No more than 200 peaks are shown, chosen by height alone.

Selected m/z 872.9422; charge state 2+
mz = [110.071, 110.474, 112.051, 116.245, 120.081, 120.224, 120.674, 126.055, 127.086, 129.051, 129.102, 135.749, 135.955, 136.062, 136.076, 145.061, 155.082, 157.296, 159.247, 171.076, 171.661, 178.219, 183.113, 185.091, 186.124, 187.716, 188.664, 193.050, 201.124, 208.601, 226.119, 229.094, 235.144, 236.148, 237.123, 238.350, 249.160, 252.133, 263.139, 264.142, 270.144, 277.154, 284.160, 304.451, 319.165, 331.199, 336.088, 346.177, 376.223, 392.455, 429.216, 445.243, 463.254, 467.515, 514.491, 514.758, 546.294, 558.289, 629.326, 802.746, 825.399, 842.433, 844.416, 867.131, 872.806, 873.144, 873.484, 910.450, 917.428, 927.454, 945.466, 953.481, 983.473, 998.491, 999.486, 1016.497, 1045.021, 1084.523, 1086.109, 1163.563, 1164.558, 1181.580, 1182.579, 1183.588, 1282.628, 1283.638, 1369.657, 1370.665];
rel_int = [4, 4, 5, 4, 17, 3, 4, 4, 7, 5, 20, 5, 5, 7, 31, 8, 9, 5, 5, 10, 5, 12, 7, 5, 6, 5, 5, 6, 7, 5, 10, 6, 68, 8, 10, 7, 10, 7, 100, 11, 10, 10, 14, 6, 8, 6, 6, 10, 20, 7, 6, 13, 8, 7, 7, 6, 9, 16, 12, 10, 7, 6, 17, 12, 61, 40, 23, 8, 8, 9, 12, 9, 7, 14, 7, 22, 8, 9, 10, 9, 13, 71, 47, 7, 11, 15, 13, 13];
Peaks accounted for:
mz,ion
120.08,immonium F
136.08,immonium Y
183.11,internal-LS-H2O
185.09,internal-PS
201.12,internal-LS
235.14,a2
236.15,a2 iso1
237.12,y2
249.16,internal-YL-CO
263.14,b2
264.14,b2 iso1
277.15,internal-YL
376.22,b3
445.24,b4-H2O
463.25,b4
546.29,b5-H2O
558.29,internal-PSSASK
1084.52,y11
1163.56,y12-H2O
1164.56,y12-NH3
1181.58,y12
1182.58,y12 iso1
1183.59,y12 iso2
1282.63,y13
1283.64,y13 iso1
1369.66,y14
1370.67,y14 iso1
What it could be:
1. VYLSTPSSASKANTTAF, high
Modifications: none | Molecular formula: C77H121N19O27 | Precursor error: +1.1 ppm | Bonds covered: 6 of 16 | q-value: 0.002 | Protein: CD2-associated protein (CD2AP, Q9Y5K6) | Location: 547-563 | Precursor neutral mass: 1743.870 Da

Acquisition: The sample was prepared from Homo sapiens. Sample conditions: extract: HLA-I bound peptides (immunoprecipitation). No protease was added before measurement. Which instrument and fragmentation? Orbitrap Fusion Lumos and HCD.